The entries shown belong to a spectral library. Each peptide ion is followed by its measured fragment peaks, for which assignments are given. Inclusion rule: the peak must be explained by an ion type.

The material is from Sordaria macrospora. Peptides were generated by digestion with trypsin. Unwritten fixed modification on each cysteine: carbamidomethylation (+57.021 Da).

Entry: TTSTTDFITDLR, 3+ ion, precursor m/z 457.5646
120.081	47	F immonium
158.092	3	y1-NH3
161.092	1	internal TS-CO
171.076	3	internal TS-H2O
175.107	4	a2
175.122	8	y1
185.092	4	b2-H2O
189.087	6	internal TS
203.102	7	b2
217.082	2	internal TD
235.108	2	internal DF-CO
252.642	1	y4^2
263.103	2	internal DF
271.176	6	y2-NH3
272.124	7	b3-H2O
288.202	100	y2
364.150	2	internal TDF
373.171	4	b4-H2O
403.230	10	y3
405.162	5	internal STTD
474.216	2	b5-H2O
487.249	1	y4-NH3
504.277	66	y4
589.246	5	b6-H2O
599.348	1	y5-H2O
607.259	7	b6
617.361	21	y5
736.319	4	b7-H2O
746.414	2	y6-H2O
764.431	6	y6
861.445	1	y7-H2O
879.449	2	y7
Match confidence: firm, 99%

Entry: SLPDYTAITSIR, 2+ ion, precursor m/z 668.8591
136.076	8	Y immonium
173.128	61	a2
175.119	8	y1
185.092	19	internal PD-CO
201.123	12	b2
213.086	66	internal PD
237.124	1	internal YT-CO
265.119	1	internal YT
288.203	1	y2
375.235	8	y3
376.150	24	internal PDY
476.282	36	y4
477.198	11	internal PDYT
511.273	1	y9-H2O^2
548.232	11	internal PDYTA
559.794	11	y10-H2O^2
568.800	46	y10^2
589.366	43	y5
625.341	2	y11^2
660.403	67	y6
661.318	5	internal PDYTAI
761.450	81	y7
906.497	3	y8-H2O
924.514	100	y8
1021.521	3	y9-H2O
1039.543	75	y9
1136.591	82	y10
Match confidence: firm, 99%